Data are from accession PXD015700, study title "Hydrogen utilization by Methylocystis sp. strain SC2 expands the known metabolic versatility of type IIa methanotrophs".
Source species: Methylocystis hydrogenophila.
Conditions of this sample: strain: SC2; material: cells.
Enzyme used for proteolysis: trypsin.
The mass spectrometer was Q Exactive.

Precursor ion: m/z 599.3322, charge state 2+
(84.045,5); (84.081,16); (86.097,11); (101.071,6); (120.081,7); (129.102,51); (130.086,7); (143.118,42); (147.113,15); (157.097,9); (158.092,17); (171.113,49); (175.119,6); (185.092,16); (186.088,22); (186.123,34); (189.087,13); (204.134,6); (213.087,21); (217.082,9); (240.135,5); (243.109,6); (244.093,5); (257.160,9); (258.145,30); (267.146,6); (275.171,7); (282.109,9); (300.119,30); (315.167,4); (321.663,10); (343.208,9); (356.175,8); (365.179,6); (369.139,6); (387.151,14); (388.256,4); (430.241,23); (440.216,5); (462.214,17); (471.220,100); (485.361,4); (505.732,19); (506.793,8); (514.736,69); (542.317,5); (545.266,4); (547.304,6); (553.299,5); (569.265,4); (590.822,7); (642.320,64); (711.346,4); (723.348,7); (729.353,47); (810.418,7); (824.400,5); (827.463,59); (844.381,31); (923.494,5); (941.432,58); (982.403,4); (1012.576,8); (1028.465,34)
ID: NAGKPENVLQK
Confidence: 0.99
Mods: none; Chemical formula: C51H88N16O17; Calculated monoisotopic mass: 1196.6513 Da; Explained intensity: 29%; Cleavages seen: 8 of 10; Precursor neutral mass: 1196.650 Da
Fragment matches: 84.05 [Imm-E-H2O]; 84.08 [Imm-K-NH3]; 86.10 [Imm-L/I]; 101.07 [Imm-Q]; 129.10 [y1-H2O]; 130.09 [y1-NH3]; 147.11 [y1]; 158.09 [a2]; 186.09 [b2]; 243.11 [b3]; 257.16 [y2-H2O]; 258.15 [y2-NH3]; 275.17 [y2]; 356.18 [b7++]; 388.26 [y3]; 440.22 [int PENV]; 506.79 [y9++]; 542.32 [y10++]; 553.30 [int PENVL]; 590.82 [precursor-NH3++]; 711.35 [b7]; 810.42 [b8]; 827.46 [y7]; 923.49 [b9]; 1012.58 [y9]